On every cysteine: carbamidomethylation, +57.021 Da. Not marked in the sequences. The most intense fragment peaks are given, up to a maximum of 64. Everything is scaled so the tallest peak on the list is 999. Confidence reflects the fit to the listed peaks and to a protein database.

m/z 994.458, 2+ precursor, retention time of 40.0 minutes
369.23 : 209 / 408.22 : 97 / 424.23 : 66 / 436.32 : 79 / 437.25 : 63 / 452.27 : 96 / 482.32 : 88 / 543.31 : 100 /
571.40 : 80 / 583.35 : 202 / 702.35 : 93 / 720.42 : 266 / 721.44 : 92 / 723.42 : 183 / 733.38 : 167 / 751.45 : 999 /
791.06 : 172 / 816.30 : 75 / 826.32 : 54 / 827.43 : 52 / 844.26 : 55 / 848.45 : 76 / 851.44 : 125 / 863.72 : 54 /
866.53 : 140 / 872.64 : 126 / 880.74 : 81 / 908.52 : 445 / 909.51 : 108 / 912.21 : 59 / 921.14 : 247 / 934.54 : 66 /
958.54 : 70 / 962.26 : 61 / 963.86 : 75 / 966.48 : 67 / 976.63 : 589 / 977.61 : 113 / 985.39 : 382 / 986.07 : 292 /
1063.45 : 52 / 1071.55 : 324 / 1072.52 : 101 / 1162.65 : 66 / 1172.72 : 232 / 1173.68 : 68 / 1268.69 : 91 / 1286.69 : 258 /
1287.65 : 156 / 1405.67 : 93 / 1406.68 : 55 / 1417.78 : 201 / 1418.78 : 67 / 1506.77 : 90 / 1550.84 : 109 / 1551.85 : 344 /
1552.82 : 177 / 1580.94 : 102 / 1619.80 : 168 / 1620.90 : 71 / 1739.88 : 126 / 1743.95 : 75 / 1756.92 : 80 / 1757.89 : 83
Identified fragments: 369.23 (y3); 408.22 (b3); 482.32 (y4); 543.31 (a4); 571.40 (b4); 583.35 (y5); 702.35 (b5); 720.42 (y6); 721.44 (y6 isotope); 791.06 (y13^2); 816.30 (b6); 851.44 (y7); 872.64 (y14^2); 908.52 (y8); 909.51 (y8 isotope); 921.14 (y15^2); 985.39 (p-H2O^2); 1063.45 (b8-NH3); 1071.55 (y9); 1072.52 (y9 isotope); 1172.72 (y10); 1173.68 (y10 isotope); 1268.69 (b10 or y11-H2O); 1286.69 (y11); 1287.65 (y11 isotope); 1405.67 (b11); 1406.68 (b11 isotope); 1417.78 (y12); 1418.78 (y12 isotope); 1506.77 (b12); 1580.94 (y13); 1619.80 (b13); 1620.90 (b13 isotope); 1743.95 (y14); 1756.92 (b14); 1757.89 (b14 isotope)
Peptide candidates: {"FPYYMNTYGMHTIHGR": 0.90}
Monoisotopic mass: 1986.8869 Da; Share of listed intensity explained: 55%; Bonds covered: 14 of 15; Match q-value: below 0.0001; Neutral mass: 1986.901 Da

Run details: The analysed material came from Cutibacterium granulosum DSM 20700. The digestion used trypsin. Mass spectrometer: Orbitrap Fusion Lumos. Fragmentation method: CID. Low-resolution MS/MS; allow 0.5 m/z on fragment masses.